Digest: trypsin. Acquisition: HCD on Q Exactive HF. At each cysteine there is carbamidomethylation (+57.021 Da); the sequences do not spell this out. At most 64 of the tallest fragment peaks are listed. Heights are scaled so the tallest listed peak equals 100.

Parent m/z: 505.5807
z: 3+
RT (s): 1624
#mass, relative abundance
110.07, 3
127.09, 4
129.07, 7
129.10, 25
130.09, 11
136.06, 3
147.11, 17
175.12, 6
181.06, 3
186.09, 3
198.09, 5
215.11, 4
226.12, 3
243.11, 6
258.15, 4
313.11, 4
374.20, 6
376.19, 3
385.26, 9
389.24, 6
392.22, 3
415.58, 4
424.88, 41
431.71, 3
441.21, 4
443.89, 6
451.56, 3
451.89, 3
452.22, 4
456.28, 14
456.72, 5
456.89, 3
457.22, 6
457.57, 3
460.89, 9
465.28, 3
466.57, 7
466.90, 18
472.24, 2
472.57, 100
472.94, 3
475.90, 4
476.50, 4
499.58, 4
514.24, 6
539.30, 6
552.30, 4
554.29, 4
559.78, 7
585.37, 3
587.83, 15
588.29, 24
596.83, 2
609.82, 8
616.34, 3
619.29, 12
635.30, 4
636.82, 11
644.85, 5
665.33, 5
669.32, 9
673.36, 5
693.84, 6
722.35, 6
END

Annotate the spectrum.
y(1) +R (175.12); y(3) +PL (385.26); y(11)(2+) (559.78); y(12)(2+) +G (588.29); y(13)(2+) +P (636.82); y(14)(2+) +G (665.33); y(14)(3+) (443.89); y(15)(2+) +G (693.84); y(16)(2+) +G (722.35); b(2) +AG (129.07); b(3) +G (186.09); b(4) +G (243.11); y(12)-H3PO4(2+) (539.30); y(13)-H3PO4(2+) (587.83); y(14)-H3PO4(2+) (616.34); y(15)-H3PO4(2+) (644.85); y(16)-H3PO4(2+) (673.36); a(4) (215.11); parent-H2O(3+) (499.58); internal-PGA (226.12)

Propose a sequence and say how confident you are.
AGGGPGGGRPGAGT(ph)PLR
Chance of being right: 99%